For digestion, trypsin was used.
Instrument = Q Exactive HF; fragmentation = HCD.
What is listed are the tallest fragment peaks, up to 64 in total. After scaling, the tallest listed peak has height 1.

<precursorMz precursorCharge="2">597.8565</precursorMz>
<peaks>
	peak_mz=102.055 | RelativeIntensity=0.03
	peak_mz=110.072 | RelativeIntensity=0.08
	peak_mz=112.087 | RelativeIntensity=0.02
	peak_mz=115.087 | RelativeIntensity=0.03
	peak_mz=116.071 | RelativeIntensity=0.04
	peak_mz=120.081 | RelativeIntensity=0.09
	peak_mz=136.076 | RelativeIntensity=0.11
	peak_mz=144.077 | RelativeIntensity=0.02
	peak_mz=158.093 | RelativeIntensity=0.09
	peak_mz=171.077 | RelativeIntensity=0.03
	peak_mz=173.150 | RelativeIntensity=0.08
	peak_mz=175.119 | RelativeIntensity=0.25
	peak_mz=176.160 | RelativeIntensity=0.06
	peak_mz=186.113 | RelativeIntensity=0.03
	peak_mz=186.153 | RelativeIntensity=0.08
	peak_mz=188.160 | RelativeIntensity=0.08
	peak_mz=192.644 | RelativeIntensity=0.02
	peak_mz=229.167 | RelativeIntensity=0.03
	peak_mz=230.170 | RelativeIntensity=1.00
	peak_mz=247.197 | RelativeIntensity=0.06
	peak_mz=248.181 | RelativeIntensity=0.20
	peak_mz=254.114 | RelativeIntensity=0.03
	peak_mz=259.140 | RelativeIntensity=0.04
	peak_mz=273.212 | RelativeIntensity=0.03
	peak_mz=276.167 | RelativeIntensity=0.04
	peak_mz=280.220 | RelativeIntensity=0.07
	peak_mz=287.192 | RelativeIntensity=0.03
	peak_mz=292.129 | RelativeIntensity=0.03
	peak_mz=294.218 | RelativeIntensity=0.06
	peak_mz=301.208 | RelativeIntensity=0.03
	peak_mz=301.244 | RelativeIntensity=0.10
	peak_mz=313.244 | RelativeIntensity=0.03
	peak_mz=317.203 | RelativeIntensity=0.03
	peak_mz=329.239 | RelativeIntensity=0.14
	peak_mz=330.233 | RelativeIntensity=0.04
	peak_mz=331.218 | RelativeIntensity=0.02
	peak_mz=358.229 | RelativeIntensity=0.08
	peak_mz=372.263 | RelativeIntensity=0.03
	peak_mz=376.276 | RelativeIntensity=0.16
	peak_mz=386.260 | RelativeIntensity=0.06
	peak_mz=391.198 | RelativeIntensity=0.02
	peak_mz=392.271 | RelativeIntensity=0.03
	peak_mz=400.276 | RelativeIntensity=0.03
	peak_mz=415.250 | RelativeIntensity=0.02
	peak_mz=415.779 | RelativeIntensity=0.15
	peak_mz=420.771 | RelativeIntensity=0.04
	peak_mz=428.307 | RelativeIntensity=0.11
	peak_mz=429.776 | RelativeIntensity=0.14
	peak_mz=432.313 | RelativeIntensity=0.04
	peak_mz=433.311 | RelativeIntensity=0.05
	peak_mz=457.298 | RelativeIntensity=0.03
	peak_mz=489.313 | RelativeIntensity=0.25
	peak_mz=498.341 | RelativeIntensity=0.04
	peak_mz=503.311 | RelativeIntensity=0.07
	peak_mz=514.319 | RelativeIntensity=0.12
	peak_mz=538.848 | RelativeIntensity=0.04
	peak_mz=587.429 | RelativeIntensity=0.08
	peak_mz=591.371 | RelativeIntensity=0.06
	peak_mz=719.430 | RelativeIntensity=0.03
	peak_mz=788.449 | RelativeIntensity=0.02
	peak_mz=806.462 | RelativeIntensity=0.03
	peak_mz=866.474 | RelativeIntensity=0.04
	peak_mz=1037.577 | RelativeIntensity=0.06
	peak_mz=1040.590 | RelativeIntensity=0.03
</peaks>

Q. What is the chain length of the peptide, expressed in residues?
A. Its length is 8 residues.

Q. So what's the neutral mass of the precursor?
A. 1193.698 Da, which is the difference m/z − 1.00728 multiplied by 2.

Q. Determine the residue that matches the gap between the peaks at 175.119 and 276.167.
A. Observed difference: 101.048. Matching residue: threonine (T). Residue mass: 101.048.

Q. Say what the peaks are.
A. y1 (175.119); y2 (276.167); y7 (866.474); b1 (329.239); b2 (428.307); b3 (591.371); b4 (719.430); b5 (806.462); y1-NH3 (158.093); y2-NH3 (259.140); b5-H2O (788.449); a1 (301.244); int(VYQ) (391.198); immonium R-NH3 (112.087); immonium Y (136.076); tag ion (230.170)

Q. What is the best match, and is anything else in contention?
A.
1) [TMT6plex]-VVYQSLTR	secure, 99%

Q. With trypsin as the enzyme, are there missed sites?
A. There are none.

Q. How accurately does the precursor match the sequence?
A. Error in ppm: +1.1 (calculated m/z 597.8558).

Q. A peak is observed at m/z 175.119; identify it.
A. The peak at m/z 175.119 belongs to y1, i.e. the last residue (R), charge 1+.

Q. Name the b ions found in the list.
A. b1, b2, b3, b4 and b5.